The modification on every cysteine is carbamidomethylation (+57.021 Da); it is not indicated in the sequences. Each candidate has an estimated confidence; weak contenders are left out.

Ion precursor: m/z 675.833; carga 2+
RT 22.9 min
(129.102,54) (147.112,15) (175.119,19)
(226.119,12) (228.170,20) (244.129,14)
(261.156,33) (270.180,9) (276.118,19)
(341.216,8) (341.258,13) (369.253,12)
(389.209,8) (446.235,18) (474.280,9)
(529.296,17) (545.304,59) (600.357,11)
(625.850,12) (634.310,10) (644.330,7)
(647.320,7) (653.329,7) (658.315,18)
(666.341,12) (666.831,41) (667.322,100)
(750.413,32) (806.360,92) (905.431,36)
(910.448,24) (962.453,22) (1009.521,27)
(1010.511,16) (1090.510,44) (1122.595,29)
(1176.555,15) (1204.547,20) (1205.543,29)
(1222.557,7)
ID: GRLFCGDVGQNK
Assignment confidence: 99%
Runners-up: none
Theoretical neutral mass: 1349.6510 Da
Matched intensity: 65%
Bond coverage: 8 of 11
Order not shown by the fragments: R2-F4, G6-D7
Marked peaks: 667.322 [precursor-NH3^2+] | 806.360 [b7] | 545.304 [y5] | 129.102 [y1-H2O] | 1090.510 [b10] | 666.831 [precursor-H2O^2+] | 905.431 [b8] | 261.156 [y2] | 1205.543 [b11 isotope] | 962.453 [b9] | 1204.547 [b11] | 446.235 [y4] | 147.112 [y1] | 1176.555 [a11] | 244.129 [y2-NH3] | 634.310 [b5] | 474.280 [b4] | 389.209 [y3] | 647.320 [y11^2+]
Likely co-fragmented peptide: VKIVCPPQSPPK [z=2] - 228.170 [b2] | 341.216 [y3] | 750.413 [y7] | 910.448 [y8] | 1122.595 [y10]

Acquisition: Sample conditions: run type: standard. Which fragmentation method? HCD. Origin: chemical peptide synthesis.